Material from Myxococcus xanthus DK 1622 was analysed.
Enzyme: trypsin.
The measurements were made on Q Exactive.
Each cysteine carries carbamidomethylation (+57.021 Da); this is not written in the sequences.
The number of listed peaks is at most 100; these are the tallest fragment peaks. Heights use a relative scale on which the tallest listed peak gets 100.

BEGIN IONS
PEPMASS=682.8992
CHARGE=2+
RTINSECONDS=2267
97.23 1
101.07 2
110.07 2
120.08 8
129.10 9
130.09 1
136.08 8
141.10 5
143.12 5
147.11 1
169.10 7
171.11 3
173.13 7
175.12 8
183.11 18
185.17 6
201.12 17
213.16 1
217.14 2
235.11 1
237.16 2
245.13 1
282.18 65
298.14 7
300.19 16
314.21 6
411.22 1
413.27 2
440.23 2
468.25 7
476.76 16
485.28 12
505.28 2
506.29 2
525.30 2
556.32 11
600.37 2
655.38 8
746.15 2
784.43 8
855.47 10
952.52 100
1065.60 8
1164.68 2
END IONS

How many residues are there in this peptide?
Peptide length = 14 residues.

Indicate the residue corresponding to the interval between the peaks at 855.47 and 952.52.
The match is proline (P): gap 97.05, residue mass 97.05.

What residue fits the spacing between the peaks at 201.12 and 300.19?
The distance between the peaks is 99.07, which fits the residue mass of valine (V), 99.07.

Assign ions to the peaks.
175.12 = y1; 485.28 = y5; 556.32 = y6; 655.38 = y7; 784.43 = y8; 855.47 = y9; 952.52 = y10; 476.76 = y10++; 1065.60 = y11; 1164.68 = y12; 201.12 = b2; 300.19 = b3; 413.27 = b4; 468.25 = y5-NH3; 183.11 = b2-H2O; 282.18 = b3-H2O; 173.13 = a2; 141.10 = int(PA-CO); 143.12 = int(VA-CO); 169.10 = int(PA); 171.11 = int(VA); 185.17 = int(VL-CO); 213.16 = int(VL); 298.14 = int(PAE); 314.21 = int(TVL); 411.22 = int(LPAE)

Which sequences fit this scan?
VTVLPAEVAPGGVR, probability 99%